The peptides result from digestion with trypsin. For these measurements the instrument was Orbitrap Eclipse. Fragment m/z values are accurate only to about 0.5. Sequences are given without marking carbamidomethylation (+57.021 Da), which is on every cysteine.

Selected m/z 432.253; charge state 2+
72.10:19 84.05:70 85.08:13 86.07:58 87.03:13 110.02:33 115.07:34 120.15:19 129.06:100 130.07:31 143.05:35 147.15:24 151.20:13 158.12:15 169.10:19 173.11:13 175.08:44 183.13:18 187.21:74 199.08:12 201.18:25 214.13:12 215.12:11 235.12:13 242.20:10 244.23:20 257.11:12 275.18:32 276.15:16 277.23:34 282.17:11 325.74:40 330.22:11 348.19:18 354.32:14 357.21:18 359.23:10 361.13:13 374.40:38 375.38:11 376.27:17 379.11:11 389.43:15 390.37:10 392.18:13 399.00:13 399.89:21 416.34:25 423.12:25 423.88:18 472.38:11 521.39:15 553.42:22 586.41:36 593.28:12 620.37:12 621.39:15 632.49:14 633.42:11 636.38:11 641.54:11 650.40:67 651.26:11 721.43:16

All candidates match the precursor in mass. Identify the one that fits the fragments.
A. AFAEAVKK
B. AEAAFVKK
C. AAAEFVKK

AAAEFVKK, listed as C.

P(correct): 99%
Marked peaks: imm(V) at 72.10; a2 at 115.07; imm(F) at 120.15; y1-H2O at 129.06; b2 at 143.05; y1 at 147.15; b3 at 214.13; y2 at 275.18; y5++ at 325.74; y3-NH3 at 357.21; y3 at 374.40; y3 isotope at 375.38; y4 at 521.39; y5 at 650.40; y5 isotope at 651.26; y6 at 721.43